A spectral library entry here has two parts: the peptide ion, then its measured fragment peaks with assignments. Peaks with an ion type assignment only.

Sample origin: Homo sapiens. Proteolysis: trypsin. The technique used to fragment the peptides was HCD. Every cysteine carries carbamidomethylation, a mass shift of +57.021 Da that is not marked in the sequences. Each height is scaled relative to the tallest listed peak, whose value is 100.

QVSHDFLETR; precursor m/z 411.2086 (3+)
110.072;10.11 "imm H"
120.081;39.92 "imm F"
158.093;8.01 "y1-NH3"
175.120;20.28 "y1"
194.104;3.45 "y3-H2O(2+)"
197.105;5.46 "int SH-CO"
200.139;5.74 "a2"
210.125;3.10 "b2-H2O"
211.109;3.38 "b2-NH3"
217.612;16.09 "b4-H2O(2+)"
225.099;16.05 "int SH"
233.165;8.58 "int FL-CO"
253.094;4.84 "int HD"
259.141;6.85 "y2-NH3"
259.651;2.76 "y4(2+)"
261.161;3.02 "int FL"
275.125;45.78 "b5-H2O(2+)"
276.168;76.76 "y2"
297.156;3.76 "b3-H2O"
322.117;2.46 "int SHD-H2O"
340.127;12.10 "int SHD"
348.660;12.66 "b6-H2O(2+)"
387.200;23.07 "y3-H2O"
405.210;100.00 "y3"
434.218;5.73 "b4-H2O"
435.200;6.25 "b4-NH3"
459.224;7.80 "y7(2+)"
500.286;2.77 "y4-H2O"
501.273;2.63 "y4-NH3"
502.745;9.80 "y8(2+)"
518.296;47.61 "y4"
549.243;20.83 "b5-H2O"
550.228;63.23 "b5-NH3"
665.364;29.03 "y5"
696.307;4.35 "b6-H2O"
697.297;40.06 "b6-NH3"
780.391;30.54 "y6"
810.389;3.13 "b7-NH3"
Certainty: 99%

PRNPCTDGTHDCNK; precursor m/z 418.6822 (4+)
110.073;45.51 "imm H"
129.103;56.10 "y1-H2O"
130.087;16.85 "y1-NH3"
133.044;13.84 "imm C(cam)"
147.114;16.36 "y1"
184.607;9.31 "b3(2+)"
189.089;5.53 "int TD-CO"
217.084;8.38 "int TD"
230.098;8.98 "int PC-CO"
233.134;9.25 "b4(2+)"
244.131;5.10 "y2-NH3"
253.095;9.23 "int HD"
254.163;44.12 "b2"
258.093;6.36 "int PC"
261.158;7.74 "y2"
274.105;5.39 "int TDG"
276.067;6.50 "int DC"
337.142;25.42 "y5(2+)"
340.212;20.50 "a3"
351.180;10.57 "b3-NH3"
368.207;100.00 "b3"
387.666;6.16 "y6(2+)"
407.172;5.19 "y7-H2O(2+)"
411.166;7.76 "int DGTH"
416.177;28.74 "y7(2+)"
421.189;20.31 "y3"
435.508;12.65 "y11(3+)"
465.260;6.59 "b4"
473.691;18.07 "y8(2+)"
515.211;7.09 "y9-H2O(2+)"
524.215;18.87 "y9(2+)"
525.557;6.35 "y13(3+)"
536.217;29.66 "y4"
604.231;8.87 "y10(2+)"
625.291;5.31 "b5"
673.277;19.54 "y5"
831.349;9.45 "y7"
946.374;7.18 "y8"
Certainty: 99%

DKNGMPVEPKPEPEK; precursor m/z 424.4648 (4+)
129.102;51.32 "y1-H2O"
130.086;13.56 "y1-NH3"
147.112;23.29 "y1"
169.133;85.23 "int PV-CO"
172.071;9.26 "int NG"
197.128;51.04 "int PV"
201.123;11.60 "int VE-CO"
226.155;29.32 "int PK"
227.104;34.13 "b2-NH3"
229.119;10.80 "int VE"
276.156;6.65 "y2"
300.156;8.03 "y5(2+)"
326.170;42.52 "int PVE"
355.199;12.13 "y3-H2O"
373.207;68.38 "y3"
383.875;51.10 "y10(3+)"
397.184;13.27 "b4-H2O"
398.163;9.91 "b4-NH3"
412.729;37.02 "y7(2+)"
415.192;34.35 "b4"
452.251;11.24 "int EPKP"
468.244;74.61 "y8-H2O(2+)"
477.249;6.78 "y8(2+)"
526.783;23.11 "y9(2+)"
529.206;10.93 "b5-NH3"
546.233;26.45 "b5"
566.305;6.48 "y10-H2O(2+)"
575.310;100.00 "y10(2+)"
581.295;8.23 "y5-H2O"
599.302;89.94 "y5"
678.345;8.34 "int PKPEPE"
824.448;86.42 "y7"
935.482;15.68 "y8-H2O"
953.493;26.29 "y8"
1052.567;8.56 "y9"
Certainty: 99%